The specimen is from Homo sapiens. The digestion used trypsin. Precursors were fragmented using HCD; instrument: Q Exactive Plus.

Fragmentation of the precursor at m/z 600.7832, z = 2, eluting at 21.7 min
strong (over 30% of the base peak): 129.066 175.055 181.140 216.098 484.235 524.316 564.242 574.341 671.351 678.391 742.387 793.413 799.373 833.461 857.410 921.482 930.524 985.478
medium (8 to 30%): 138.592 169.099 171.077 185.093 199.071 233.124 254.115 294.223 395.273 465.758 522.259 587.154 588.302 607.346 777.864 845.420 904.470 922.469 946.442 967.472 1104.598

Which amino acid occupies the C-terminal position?
That is arginine (R).

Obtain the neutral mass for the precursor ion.
1199.552 Da, the result of (m/z minus 1.00728) times 2.

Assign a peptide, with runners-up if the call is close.
  TNQDAM[+15.9949]ETLR[+6.0201] - near certain

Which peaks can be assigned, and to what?
857.410 = y7, 793.413 = y7-CH4SO, 216.098 = b2, 678.391 = y6-CH4SO, 742.387 = y6, 985.478 = y8, 524.316 = y4, 671.351 = y5, 181.140 = y1, 484.235 = y8-H2O++, 199.071 = b2-NH3, 294.223 = y2, 967.472 = y8-H2O, 395.273 = y3

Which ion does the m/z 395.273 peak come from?
The peak at m/z 395.273 is assigned to y3, which represents the last 3 residues (TLR), charge 1+.

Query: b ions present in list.
b2.